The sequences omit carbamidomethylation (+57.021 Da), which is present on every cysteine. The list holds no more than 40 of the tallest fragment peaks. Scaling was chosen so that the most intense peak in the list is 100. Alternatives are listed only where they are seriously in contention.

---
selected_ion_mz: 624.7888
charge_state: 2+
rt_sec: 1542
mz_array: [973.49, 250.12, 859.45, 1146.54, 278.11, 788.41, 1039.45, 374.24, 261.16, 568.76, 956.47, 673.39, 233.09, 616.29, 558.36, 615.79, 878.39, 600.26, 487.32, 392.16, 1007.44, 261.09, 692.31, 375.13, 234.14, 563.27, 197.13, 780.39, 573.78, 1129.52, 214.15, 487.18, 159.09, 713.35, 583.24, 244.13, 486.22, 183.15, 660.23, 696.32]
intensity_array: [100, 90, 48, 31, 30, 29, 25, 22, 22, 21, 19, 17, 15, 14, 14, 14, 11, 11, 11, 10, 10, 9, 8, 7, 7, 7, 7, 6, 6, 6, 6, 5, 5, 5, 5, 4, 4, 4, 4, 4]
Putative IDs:
- QLEWEEAESK, 90%
Modified residues: none
Molecular formula: C54H81N13O21
Intensity explained: 11%
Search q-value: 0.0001
From protein: Restriction of telomere capping protein 5 (RTC5, Q12108)
Matched peaks: [(234.14, "y2"), (563.27, "y5"), (692.31, "y6"), (878.39, "y7"), (214.15, "a2"), (615.79, "parent-H2O++"), (159.09, "imm W"), (616.29, "parent-H2O++ M+1")]

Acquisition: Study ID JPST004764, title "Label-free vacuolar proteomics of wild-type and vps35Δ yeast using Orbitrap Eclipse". This one is from Saccharomyces cerevisiae. Conditions of this sample: strain: BY4741; material: isolated vacuoles; genotype: vps35 deletion; time: stationary phase. Peptides were generated by digestion with trypsin. Setup: Orbitrap Eclipse, HCD.